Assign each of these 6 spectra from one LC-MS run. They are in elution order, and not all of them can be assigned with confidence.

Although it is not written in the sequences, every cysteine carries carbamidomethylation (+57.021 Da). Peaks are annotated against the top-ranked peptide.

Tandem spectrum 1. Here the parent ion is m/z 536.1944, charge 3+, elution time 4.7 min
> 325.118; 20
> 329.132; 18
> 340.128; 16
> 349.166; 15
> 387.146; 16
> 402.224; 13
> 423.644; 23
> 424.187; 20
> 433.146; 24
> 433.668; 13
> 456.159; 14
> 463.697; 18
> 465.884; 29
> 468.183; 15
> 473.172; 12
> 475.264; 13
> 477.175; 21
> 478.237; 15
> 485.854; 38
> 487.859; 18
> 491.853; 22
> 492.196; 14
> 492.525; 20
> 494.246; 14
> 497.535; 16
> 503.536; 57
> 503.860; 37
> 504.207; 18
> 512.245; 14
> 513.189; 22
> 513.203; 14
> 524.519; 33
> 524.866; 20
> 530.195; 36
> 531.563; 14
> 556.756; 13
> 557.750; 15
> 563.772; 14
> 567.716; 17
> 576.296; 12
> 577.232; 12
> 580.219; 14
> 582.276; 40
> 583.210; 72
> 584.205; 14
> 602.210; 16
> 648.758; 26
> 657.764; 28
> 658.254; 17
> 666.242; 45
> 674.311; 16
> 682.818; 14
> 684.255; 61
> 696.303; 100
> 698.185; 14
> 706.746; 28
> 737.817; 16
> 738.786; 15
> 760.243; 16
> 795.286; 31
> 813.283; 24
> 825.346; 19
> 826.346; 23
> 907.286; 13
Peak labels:
mz,ion
512.245,y4
340.128,y5++
706.746,y12++
468.183,b5
583.210,b6
684.255,b7
813.283,b8
424.187,y3-NH3
494.246,y4-H2O
696.303,y6-H3PO4
825.346,y7-H3PO4
463.697,y8-H3PO4++
657.764,y12-H3PO4++
666.242,b7-H2O
795.286,b8-H2O
503.536,prec-H3PO4+++
530.195,prec-H2O+++
Possible identities:
* GHGSEDTEDS(ph)AEHR	0.90
PTMs: phosphorylation on S10 | Cleavages seen: 7 of 13

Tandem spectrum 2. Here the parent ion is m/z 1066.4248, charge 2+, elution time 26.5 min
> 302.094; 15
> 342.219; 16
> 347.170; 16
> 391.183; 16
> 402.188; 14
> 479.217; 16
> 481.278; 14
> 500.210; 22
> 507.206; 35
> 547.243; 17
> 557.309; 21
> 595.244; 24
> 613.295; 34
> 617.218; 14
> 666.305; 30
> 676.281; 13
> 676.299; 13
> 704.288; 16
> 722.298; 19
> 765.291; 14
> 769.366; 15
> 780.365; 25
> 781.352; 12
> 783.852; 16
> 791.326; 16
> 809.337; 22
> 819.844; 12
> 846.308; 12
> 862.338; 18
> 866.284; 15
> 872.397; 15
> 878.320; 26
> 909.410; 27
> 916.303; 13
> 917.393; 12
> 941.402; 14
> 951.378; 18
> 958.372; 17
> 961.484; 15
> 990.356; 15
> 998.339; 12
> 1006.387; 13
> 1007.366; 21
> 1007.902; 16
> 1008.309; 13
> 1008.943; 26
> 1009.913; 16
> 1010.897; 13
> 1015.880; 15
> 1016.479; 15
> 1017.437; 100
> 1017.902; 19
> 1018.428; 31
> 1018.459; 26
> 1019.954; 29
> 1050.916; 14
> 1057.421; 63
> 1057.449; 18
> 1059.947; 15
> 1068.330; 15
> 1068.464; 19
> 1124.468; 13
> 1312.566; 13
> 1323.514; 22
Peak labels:
mz,ion
617.218,y5
878.320,y7
1006.387,y8
1323.514,y11
507.206,b4
722.298,b6
809.337,b7
666.305,y6-H3PO4
780.365,y7-H3PO4
1124.468,y10-H3PO4
1312.566,y12-H3PO4
704.288,b6-H2O
791.326,b7-H2O
1017.437,prec-H3PO4++
1057.421,prec-H2O++
Possible identities:
* VDYESQSTDTQNFSSES(ph)K	0.40
* VDYESQSTDTQNFSS(ph)ESK	0.25
* VDYESQSTDTQNFS(ph)SESK	0.20
The fragments leave the site open.

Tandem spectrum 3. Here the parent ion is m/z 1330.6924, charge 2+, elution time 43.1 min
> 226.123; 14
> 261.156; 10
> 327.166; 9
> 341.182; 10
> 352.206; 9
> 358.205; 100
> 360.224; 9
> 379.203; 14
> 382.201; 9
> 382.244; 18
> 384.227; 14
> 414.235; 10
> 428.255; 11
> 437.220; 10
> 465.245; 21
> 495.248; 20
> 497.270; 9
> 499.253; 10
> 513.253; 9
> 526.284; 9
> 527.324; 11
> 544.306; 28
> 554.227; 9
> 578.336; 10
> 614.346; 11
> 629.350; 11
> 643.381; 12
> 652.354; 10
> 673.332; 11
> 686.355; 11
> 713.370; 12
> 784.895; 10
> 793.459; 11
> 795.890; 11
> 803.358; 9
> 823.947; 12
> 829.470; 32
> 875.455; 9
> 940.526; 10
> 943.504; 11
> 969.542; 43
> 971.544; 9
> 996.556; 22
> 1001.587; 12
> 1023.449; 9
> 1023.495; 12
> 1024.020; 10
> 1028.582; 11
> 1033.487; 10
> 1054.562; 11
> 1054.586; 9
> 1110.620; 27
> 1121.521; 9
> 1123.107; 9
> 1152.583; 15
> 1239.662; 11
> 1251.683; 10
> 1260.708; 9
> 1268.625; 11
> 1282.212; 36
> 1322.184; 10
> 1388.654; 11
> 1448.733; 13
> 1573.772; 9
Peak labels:
mz,ion
261.156,y2
358.205,y3
544.306,y5
643.381,y6
969.542,y9
1024.020,y19++
1152.583,y22++
428.255,b5
527.324,b6
614.346,b7
829.470,b9
341.182,y3-NH3
1110.620,b12-H2O
1322.184,prec-NH3++
327.166,internal PQT
414.235,internal SKPT
Possible identities:
* LSVGAVSSKPTTPTIAT(ph)PQTVSVPNK	0.30
* LSVGAVSSKPTT(ph)PTIATPQTVSVPNK	0.30
* LSVGAVSSKPTTPT(ph)IATPQTVSVPNK	0.15
* LSVGAVSSKPT(ph)TPTIATPQTVSVPNK	0.10
* something unlisted	0.15
The fragments leave the site open.

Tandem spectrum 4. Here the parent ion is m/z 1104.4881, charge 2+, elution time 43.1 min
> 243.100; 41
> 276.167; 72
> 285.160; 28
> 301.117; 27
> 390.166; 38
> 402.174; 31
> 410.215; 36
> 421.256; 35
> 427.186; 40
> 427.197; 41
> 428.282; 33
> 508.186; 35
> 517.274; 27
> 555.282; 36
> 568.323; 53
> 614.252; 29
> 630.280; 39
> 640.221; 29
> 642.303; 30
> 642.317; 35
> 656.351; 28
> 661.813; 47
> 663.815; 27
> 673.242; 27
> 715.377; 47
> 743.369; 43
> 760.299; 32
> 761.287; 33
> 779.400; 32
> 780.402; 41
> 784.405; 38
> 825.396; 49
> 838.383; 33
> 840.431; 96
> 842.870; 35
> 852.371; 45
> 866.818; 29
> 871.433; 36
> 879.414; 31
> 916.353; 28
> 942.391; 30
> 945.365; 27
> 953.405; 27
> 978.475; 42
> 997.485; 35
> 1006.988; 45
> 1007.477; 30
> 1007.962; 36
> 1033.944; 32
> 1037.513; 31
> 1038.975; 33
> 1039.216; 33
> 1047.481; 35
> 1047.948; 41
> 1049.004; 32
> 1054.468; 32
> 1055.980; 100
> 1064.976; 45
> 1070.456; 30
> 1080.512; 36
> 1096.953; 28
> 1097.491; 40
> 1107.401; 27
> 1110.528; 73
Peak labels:
mz,ion
421.256,y3
568.323,y4
840.431,y7
630.280,b6
743.369,b7
871.433,b8
1110.528,y10-H3PO4
427.197,b4-H2O
1097.491,b10-NH3
715.377,a7
Possible identities:
* TQSQQGLQENSS(ph)GQSFFVR	0.45
* TQSQQGLQENS(ph)SGQSFFVR	0.40
The fragments leave the site open.

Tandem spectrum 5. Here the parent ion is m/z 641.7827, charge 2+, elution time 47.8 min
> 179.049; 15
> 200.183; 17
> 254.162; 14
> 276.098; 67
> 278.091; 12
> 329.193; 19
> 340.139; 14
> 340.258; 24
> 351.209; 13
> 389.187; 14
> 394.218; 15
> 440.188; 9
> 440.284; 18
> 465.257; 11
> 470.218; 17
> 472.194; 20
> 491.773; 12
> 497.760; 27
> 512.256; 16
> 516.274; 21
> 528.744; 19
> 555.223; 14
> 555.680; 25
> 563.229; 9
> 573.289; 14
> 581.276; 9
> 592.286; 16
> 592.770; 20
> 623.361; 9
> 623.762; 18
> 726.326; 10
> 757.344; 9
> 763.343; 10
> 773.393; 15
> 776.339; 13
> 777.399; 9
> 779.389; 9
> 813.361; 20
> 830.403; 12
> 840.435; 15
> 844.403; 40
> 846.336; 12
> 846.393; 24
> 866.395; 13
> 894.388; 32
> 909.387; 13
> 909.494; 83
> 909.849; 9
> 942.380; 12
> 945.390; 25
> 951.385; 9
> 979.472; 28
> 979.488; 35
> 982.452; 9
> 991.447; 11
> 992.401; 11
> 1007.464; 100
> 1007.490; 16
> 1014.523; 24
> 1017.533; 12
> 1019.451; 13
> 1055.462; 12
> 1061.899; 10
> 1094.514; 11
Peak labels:
mz,ion
179.049,y1
276.098,y2
389.187,y3
254.162,b2
563.229,b5
763.343,b7
894.388,b8
1007.464,b9
844.403,y8-H2O
394.218,b4-H3PO4
465.257,b5-H3PO4
909.494,b9-H3PO4
866.395,a8
979.472,a9
Possible identities:
* RPS(ph)AASLMLPC	0.98
PTMs: phosphorylation on S3 | Cleavages seen: 6 of 10

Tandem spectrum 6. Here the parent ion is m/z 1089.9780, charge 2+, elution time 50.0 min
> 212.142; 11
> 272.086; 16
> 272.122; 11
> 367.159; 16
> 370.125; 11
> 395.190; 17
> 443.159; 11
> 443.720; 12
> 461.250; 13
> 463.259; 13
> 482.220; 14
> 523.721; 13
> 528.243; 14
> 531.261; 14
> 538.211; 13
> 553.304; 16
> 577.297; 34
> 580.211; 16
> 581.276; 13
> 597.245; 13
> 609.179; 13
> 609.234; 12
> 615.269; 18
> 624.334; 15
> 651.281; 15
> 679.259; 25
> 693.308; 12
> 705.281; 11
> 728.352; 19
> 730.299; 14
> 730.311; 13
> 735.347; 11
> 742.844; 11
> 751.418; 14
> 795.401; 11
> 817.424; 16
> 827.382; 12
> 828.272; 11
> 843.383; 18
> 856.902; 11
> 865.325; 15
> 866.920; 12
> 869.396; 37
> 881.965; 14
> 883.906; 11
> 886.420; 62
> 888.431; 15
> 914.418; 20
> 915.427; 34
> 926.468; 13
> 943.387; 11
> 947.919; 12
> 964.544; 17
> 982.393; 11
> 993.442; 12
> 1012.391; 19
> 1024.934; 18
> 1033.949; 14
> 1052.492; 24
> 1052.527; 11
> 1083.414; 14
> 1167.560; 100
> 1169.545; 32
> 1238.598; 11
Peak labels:
mz,ion
577.297,y5
886.420,y8
1167.560,y11
1238.598,y12
580.211,b5
679.259,b6
1012.391,b9
869.396,y8-NH3
1052.492,y10-H2O
1024.934,y19-NH3++
482.220,b5-H3PO4
728.352,b7-H3PO4
843.383,b8-H3PO4
914.418,b9-H3PO4
Possible identities:
* LSDS(ph)PVFDAPPSPPDSLSDR	0.80
* LS(ph)DSPVFDAPPSPPDSLSDR	0.10
The fragments leave the site open.

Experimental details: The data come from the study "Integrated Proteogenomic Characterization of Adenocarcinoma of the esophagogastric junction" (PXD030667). Species sampled: Homo sapiens. Protease used: trypsin. Note that the instrument was autoflex.